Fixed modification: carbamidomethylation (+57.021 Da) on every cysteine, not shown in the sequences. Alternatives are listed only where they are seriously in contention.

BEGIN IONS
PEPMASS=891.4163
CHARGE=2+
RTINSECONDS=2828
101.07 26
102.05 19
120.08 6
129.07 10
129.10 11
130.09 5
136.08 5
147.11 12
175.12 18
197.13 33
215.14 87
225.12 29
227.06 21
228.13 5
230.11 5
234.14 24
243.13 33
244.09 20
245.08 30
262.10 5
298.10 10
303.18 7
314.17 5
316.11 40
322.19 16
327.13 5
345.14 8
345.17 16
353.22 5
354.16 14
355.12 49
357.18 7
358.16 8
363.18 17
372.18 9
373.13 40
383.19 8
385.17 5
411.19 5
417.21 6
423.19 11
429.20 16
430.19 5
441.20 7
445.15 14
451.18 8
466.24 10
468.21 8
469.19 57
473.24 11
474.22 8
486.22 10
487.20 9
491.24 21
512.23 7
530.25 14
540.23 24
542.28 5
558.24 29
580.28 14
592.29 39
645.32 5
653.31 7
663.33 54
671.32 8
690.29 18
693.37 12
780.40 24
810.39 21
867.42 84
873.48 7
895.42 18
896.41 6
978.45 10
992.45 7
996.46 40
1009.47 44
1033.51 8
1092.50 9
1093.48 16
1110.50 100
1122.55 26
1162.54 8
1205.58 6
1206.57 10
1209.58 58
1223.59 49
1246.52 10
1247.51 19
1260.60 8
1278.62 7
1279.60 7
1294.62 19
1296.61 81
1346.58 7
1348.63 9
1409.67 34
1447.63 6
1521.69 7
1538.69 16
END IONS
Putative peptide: EDQLSSLNDSLNYQR
Estimated confidence: very high
Other contenders: none
Modified residues: none | Formula: C73H116N22O30 | Monoisotopic mass: 1780.8228 Da | Precursor error: -2.6 ppm | Explained intensity: 32% | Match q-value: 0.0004 | Source protein: GRIP and coiled-coil domain-containing protein 2-like (LOC116301995, A0A6P8IJG5) | Protein positions: 1228-1242 | Measured neutral mass: 1780.818 Da | Order not fixed by the main ion series: E1-D2
Labelled peaks:
ion	m/z
y1	175.12
y2	303.18
y3	466.24
y4	580.28
y5	693.37
y6	780.40
y7	895.42
y8	1009.47
y9	1122.55
y10	1209.58
y11	1296.61
b2	245.08
b3	373.13
b4	486.22
y8-NH3	992.45
y11-NH3	1279.60
b2-H2O	227.06
b3-H2O	355.12
b4-H2O	468.21
b4-NH3	469.19
a1	102.05
a3	345.14
internal-DQL	357.18
internal-SLND	430.19
imm. Q	101.07
imm. Y	136.08

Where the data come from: The sample derives from Actinia fragacea. Sample conditions: extract: SDT buffer protein extract, trypsin digest. Proteins were subjected to digestion with trypsin. MS instrument: Q Exactive HF.